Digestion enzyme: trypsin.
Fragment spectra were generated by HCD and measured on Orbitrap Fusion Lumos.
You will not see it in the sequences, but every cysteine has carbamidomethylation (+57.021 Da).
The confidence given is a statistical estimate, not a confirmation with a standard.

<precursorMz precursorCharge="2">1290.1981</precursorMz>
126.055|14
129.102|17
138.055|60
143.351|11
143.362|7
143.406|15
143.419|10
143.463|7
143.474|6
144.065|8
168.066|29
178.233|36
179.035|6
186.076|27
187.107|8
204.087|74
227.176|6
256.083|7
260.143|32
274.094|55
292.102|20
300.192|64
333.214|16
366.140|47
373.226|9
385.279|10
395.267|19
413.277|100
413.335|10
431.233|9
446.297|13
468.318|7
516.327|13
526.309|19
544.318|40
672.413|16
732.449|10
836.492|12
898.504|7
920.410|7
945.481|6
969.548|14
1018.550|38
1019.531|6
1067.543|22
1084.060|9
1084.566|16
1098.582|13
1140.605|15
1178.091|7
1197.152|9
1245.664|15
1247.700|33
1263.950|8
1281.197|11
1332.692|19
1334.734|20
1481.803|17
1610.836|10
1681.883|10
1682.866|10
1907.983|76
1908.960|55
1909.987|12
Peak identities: 333.214 y3; 446.297 y4; 836.492 y7; 1247.700 y11; 1334.734 y12; 1481.803 y13; 1610.836 y14; 1681.883 y15; 1907.983 y17; 1018.550 y18(2+); 1084.060 y19(2+); 1140.605 y20(2+); 1197.152 y21(2+); 187.107 b2; 300.192 b3; 413.277 b4; 544.318 b5; 672.413 b6; 898.504 b8; 969.548 b9; 1098.582 b10; 1245.664 b11; 1332.692 b12; 1067.543 b19(2+); 129.102 y1-H2O; 395.267 b4-H2O; 526.309 b5-H2O; 945.481 b17-NH3(2+); 385.279 a4; 1281.197 p-H2O(2+); 227.176 internal LL; 260.143 internal MK; 373.226 internal LMK; 1084.566 y19(2+) M+1
Best candidate: SVLLMKPEAEFSPQSVYNLLSVK - confident
Formula: C118H191N27O35S; Mass error: +3.9 ppm; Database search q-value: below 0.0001